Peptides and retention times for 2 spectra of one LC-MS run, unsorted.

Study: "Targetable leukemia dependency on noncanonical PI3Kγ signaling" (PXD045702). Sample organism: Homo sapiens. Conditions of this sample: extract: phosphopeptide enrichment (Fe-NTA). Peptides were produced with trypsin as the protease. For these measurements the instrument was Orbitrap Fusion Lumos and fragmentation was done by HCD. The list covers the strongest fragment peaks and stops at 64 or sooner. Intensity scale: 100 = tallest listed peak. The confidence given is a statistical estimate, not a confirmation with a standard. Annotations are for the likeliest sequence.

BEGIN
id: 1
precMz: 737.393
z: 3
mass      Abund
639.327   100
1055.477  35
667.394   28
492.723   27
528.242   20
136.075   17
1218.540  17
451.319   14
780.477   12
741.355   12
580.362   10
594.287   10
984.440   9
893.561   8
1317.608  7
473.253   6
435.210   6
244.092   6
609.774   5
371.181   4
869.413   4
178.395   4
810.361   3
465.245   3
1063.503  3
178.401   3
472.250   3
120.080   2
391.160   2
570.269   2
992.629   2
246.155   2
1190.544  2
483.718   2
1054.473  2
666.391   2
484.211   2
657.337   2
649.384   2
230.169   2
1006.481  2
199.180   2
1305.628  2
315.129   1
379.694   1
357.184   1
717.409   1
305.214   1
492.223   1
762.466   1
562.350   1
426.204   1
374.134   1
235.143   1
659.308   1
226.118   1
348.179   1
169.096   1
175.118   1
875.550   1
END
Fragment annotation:
451.319 → y1+
580.362 → y2+
667.394 → y3+
780.477 → y4+
893.561 → y5+
992.629 → y6+
465.245 → b1+
594.287 → b2+
741.355 → b3+
869.413 → b4+
984.440 → b5+
1055.477 → b6+
1218.540 → b7+
1317.608 → b8+
562.350 → y2-H2O+
649.384 → y3-H2O+
762.466 → y4-H2O+
875.550 → y5-H2O+
1190.544 → a7+
244.092 → int QD
315.129 → int QDA
391.160 → int FQD
120.080 → immonium F
136.075 → immonium Y
305.214 → whole tag
Rank 1: (tmtpro)-C(cam)EFQDAYVLLSEK(tmtpro)
Chance of being right: 0.99
Next best: none
tR = 105.9 min

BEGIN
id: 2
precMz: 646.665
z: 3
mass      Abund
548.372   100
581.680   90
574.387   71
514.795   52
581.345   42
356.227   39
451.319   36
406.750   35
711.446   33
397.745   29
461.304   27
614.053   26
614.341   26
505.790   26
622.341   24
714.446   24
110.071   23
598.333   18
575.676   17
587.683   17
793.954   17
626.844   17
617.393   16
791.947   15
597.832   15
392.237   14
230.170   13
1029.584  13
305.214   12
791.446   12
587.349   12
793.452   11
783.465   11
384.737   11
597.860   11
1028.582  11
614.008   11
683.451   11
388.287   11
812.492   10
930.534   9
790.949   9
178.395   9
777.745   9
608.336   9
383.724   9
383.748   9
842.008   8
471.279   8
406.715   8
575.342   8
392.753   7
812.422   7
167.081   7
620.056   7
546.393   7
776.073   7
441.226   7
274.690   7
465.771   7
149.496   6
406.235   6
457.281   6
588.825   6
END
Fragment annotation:
451.319 → y1+
548.372 → y2+
274.690 → y2++
812.422 → y4+
406.715 → y4++
461.304 → b2+
574.387 → b3+
711.446 → b4+
356.227 → b4++
812.492 → b5+
406.750 → b5++
617.393 → y3-H3PO4+
714.446 → y4-H3PO4+
441.226 → y5-H3PO4++
397.745 → b5-H2O++
471.279 → b6-H2O++
1028.582 → b7-H3PO4+
514.795 → b7-H3PO4++
546.393 → a3+
683.451 → a4+
614.008 → parent-H3PO4+++
110.071 → immonium H
305.214 → whole tag
1029.584 → b7-H3PO4+ isotope
Rank 1: (tmtpro)-GVLHTFS(ph)PS(ph)PK(tmtpro)
Chance of being right: 0.98
Next best: none
tR = 62.1 min